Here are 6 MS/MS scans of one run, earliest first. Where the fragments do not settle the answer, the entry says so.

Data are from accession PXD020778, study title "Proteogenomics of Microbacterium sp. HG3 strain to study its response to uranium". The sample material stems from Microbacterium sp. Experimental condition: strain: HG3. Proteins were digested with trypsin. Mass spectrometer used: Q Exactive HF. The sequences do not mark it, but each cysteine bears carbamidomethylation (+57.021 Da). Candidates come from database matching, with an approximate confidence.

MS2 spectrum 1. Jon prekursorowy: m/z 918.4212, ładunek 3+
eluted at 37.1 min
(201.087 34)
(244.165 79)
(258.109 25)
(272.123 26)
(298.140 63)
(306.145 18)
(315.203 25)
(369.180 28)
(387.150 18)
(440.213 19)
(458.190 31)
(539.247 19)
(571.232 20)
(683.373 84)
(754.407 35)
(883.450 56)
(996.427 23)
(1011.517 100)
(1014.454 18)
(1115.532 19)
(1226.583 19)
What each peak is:
mz,ion
244.165,y2 +PK
315.203,y3 +A
683.373,y7
754.407,y8 +A
883.450,y9 +E
1011.517,y11 +GA
258.109,b3 +ADA
387.150,b4 +E
458.190,b5 +A
996.427,b11-18
201.087,internal AE
272.123,internal AEA
298.140,internal EAP
369.180,internal AEAP
440.213,internal PAEAA
What it could be: {"ADAEAPSAETAPAEASDSAGAEAPAEAAPK": "90%"}
Theoretical neutral mass: 2752.2311 Da | Mass error: +3.9 ppm | Backbone bonds with an ion: 9 of 29

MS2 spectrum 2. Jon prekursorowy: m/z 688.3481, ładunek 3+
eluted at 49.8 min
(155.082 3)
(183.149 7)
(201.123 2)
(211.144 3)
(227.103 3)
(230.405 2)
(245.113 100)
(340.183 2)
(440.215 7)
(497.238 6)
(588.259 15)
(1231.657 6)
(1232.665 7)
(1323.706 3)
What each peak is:
mz,ion
245.113,y2 +PE
588.259,b6
227.103,y2-18
155.082,internal GP
183.149,internal PL-28
211.144,internal PL
440.215,internal PLGGD
What it could be: {"KTGADDPKPLEAVGPLGGDPE": "60%"}

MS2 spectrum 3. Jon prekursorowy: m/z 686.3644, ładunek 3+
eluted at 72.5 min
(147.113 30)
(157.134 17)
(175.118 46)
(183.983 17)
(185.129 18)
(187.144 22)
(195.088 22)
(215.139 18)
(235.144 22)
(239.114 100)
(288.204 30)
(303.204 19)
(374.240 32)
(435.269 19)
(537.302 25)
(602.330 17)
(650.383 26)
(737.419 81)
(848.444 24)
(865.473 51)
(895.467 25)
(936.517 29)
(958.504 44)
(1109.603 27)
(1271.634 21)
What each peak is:
mz,ion
147.113,y1 +K
303.204,y3 +GV
374.240,y4 +A
537.302,y5 +Y
650.383,y6 +L
737.419,y7 +S
865.473,y8 +Q
936.517,y9 +A
1271.634,y12 +GDY
239.114,b2 +TH
602.330,b5 +LLH
958.504,b9
848.444,y8-17
157.134,internal AI-28
185.129,internal AI
435.269,internal LLHA
What it could be: {"THLLHAIGDYAQSLYAGVK": "99%"}
Theoretical neutral mass: 2056.0742 Da | Mass error: -1.4 ppm | Backbone bonds with an ion: 12 of 18

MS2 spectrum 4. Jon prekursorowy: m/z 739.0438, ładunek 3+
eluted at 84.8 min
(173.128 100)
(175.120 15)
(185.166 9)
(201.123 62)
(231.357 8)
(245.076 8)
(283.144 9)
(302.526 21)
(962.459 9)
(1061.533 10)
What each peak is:
mz,ion
175.120,y1 +R
962.459,y9
1061.533,y10 +V
201.123,b2 +SL
173.128,a2
245.076,internal ED
What it could be: {"SLEDIADPLSLVGSGEKEAER": "60%"}

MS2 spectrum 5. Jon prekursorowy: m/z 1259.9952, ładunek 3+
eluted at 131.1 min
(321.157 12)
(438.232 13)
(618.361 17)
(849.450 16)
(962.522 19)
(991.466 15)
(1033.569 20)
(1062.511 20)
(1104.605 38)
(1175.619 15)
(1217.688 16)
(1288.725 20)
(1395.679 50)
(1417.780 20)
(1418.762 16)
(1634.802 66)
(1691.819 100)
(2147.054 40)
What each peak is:
mz,ion
618.361,y6
991.466,y9 +EED
1062.511,y10 +A
1395.679,y13 +GYI
1634.802,y16 +PAA
1691.819,y17 +G
2147.054,y22
849.450,b8
962.522,b9 +L
1033.569,b10 +A
1104.605,b11 +A
1217.688,b12 +L
1288.725,b13 +A
1417.780,b14 +E
What it could be: {"LLDAHDLALAALAEITPASTVGPAAGYIAEEDGSVSLR": "45%", "LLDAHDLALAALAEITPASTVGPAAGYLAEEDGSVSLR": "45%"}
These differ only by I and L, which have the same mass.

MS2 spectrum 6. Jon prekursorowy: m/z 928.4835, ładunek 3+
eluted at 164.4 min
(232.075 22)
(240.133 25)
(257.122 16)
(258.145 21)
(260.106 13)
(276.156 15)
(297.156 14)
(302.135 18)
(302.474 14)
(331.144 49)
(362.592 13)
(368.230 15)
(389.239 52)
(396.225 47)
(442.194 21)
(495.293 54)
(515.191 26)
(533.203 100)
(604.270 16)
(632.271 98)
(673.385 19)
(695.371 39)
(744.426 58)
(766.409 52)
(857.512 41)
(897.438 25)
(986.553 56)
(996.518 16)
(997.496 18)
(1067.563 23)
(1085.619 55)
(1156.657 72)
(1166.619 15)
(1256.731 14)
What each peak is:
mz,ion
276.156,y2 +EK
389.239,y3 +L
673.385,y6 +NAV
744.426,y7 +A
857.512,y8 +L
986.553,y9 +E
1085.619,y10 +V
1156.657,y11 +A
302.135,b3 +SDV
533.203,b5 +CA
632.271,b6 +V
258.145,y2-18
515.191,b5-18
232.075,internal CA
240.133,internal PAA
257.122,internal ANA
260.106,internal VC
297.156,internal PAAG
331.144,internal VCA
396.225,internal PAAGV
495.293,internal PAAGVV
What it could be: {"SDVCAVPAAGVVAEAMVAVELANAVLEK": "90%"}
Theoretical neutral mass: 2782.4245 Da | Mass error: +1.5 ppm | Backbone bonds with an ion: 11 of 27